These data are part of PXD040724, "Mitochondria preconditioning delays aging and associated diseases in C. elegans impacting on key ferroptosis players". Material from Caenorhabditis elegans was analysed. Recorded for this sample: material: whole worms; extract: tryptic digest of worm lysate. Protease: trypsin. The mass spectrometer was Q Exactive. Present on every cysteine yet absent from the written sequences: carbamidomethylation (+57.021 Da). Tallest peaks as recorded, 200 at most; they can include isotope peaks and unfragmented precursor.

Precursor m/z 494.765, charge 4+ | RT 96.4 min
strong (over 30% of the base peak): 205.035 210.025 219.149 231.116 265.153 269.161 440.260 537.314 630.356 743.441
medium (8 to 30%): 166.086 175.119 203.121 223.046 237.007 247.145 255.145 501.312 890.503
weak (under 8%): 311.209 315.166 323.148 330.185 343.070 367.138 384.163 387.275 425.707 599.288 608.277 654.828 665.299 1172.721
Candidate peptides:
1. DNHQLGKFDLTGLPPAPR | 90%
Explained intensity: 35%
Organism: Caenorhabditis elegans
Neutral mass: 1975.031 Da
Residues the ladder does not order: D1-H3, Q4-L5, K7-L13, P15-P17
Annotation: 175.119: y1 | 440.260: y4 | 537.314: y5 | 269.161: y5^2 | 367.138: b3 | 608.277: b5 | 665.299: b6 | 255.145: y2-NH3